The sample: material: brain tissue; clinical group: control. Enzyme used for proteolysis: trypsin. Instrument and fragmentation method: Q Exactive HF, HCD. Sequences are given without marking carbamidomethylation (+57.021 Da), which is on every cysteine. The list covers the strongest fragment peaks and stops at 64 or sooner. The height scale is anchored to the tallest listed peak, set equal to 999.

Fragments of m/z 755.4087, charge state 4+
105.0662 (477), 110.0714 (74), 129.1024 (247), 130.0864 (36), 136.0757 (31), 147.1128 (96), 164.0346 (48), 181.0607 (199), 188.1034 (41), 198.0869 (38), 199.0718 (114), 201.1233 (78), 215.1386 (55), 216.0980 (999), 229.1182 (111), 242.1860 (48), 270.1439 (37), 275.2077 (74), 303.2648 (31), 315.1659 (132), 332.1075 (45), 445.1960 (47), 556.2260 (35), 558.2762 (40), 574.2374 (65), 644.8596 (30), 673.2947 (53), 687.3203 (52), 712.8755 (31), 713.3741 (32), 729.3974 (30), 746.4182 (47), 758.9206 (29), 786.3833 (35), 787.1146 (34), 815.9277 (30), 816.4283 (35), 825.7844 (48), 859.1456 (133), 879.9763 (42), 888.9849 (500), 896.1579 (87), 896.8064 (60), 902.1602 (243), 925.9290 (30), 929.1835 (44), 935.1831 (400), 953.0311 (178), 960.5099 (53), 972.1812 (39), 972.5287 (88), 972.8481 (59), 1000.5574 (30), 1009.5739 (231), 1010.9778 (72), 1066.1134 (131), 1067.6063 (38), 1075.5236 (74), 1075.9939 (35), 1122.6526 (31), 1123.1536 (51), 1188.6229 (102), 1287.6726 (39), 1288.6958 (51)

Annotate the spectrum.
y1 +K at 147.11, y2 +K at 275.21, y6 at 746.42, y8 +VD at 960.51, y10 +ID at 1188.62, y12++ +HV at 712.88, y16++ at 888.98, y17++ +K at 953.03, y18++ +L at 1009.57, y19++ +I at 1066.11, y20++ +L at 1122.65, y21+++ +D at 787.11, y23+++ +TD at 859.15, y24+++ +E at 902.16, y25+++ +V at 935.18, b2 +SQ at 216.10, b3 +V at 315.17, y1-H2O at 129.10, y1-NH3 at 130.09, y6-NH3 at 729.40, y16-H2O++ at 879.98, y18-H2O++ at 1000.56, b2-H2O at 198.09, b2-NH3 at 199.07, a2 at 188.10, VE-CO internal at 201.12, VE internal at 229.12, LK internal at 242.19, TDD internal at 332.11, VETD internal at 445.20, immonium H at 110.07, y12++ M+1 at 713.37, y20++ M+1 at 1123.15

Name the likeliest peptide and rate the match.
SQVETDDLILKPGVVHVIDVDRGEEKK
Estimated probability: 99%
Lower-ranked matches: -

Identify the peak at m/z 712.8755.
The peak at m/z 712.8755 comes from y12++, that is, the last 12 residues (HVIDVDRGEEKK), charge 2+.

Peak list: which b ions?
b2 and b3.